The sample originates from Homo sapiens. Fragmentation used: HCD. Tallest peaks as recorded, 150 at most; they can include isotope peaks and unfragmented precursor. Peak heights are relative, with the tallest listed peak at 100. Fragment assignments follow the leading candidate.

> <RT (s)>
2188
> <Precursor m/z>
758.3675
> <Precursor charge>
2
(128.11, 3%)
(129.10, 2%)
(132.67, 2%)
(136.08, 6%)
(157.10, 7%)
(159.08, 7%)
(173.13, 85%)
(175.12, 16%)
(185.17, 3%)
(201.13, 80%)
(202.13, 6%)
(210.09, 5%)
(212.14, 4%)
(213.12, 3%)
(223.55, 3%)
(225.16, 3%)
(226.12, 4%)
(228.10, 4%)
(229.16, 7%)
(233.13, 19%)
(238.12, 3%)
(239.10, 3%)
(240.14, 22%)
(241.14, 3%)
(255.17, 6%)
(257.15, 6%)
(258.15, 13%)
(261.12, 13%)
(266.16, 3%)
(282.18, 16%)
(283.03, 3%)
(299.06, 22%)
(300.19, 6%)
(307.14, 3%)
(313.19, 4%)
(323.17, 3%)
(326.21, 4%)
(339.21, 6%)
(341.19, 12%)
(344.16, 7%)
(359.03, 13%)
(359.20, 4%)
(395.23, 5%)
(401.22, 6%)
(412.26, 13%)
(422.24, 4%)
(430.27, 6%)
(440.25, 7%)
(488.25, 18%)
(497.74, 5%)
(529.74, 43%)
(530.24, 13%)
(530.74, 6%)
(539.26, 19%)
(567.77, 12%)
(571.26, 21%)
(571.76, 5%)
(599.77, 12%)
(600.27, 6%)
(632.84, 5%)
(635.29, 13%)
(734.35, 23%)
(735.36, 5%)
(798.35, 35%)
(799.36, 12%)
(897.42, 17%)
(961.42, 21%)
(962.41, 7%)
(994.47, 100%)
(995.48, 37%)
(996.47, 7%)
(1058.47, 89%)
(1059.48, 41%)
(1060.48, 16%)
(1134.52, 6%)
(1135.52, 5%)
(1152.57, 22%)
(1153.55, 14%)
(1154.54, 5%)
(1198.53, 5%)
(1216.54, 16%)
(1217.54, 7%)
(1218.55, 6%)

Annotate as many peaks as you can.
129.10 is int(VG-CO); 136.08 is imm(Y); 157.10 is int(VG); 159.08 is int(GT); 173.13 is a(2); 175.12 is y(1); 201.13 is b(2); 202.13 is b(2) isotope; 233.13 is int(PY-CO); 240.14 is int(VGT-H2O); 241.14 is int(VGT-H2O) isotope; 258.15 is int(VGT); 261.12 is int(PY); 282.18 is b(3)-H2O; 300.19 is b(3); 339.21 is b(4)-H2O; 401.22 is y(3); 440.25 is b(5)-H2O; 488.25 is y(4); 497.74 is y(8)-CH4SO++; 529.74 is y(8)++; 530.24 is y(8)++ isotope; 530.74 is y(8)++ 2nd isotope; 571.26 is y(9)-H2O++; 571.76 is y(9)-H2O++ isotope; 599.77 is y(10)-H2O++; 600.27 is y(10)-H2O++ isotope; 635.29 is y(5); 734.35 is y(6)-CH4SO; 798.35 is y(6); 799.36 is y(6) isotope; 897.42 is y(7)-CH4SO; 961.42 is y(7); 994.47 is y(8)-CH4SO; 995.48 is y(8)-CH4SO isotope; 996.47 is y(8)-CH4SO 2nd isotope; 1058.47 is y(8); 1059.48 is y(8) isotope; 1060.48 is y(8) 2nd isotope; 1198.53 is y(10)-H2O; 1216.54 is y(10); 1217.54 is y(10) isotope; 1218.55 is y(10) 2nd isotope

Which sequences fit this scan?
* SLVGTPYYM(+15.99)SPER: very strong, 99%

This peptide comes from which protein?
Serine/threonine-protein kinase Nek6 (NEK6, Q9HC98), residues 206 to 218; the same sequence is also encoded elsewhere (other genes: 1).

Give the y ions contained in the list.
y1, y3, y4, y5, y6, y7, y8 and y10.

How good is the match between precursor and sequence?
The computed m/z is 758.3610; the error is therefore +8.5 ppm.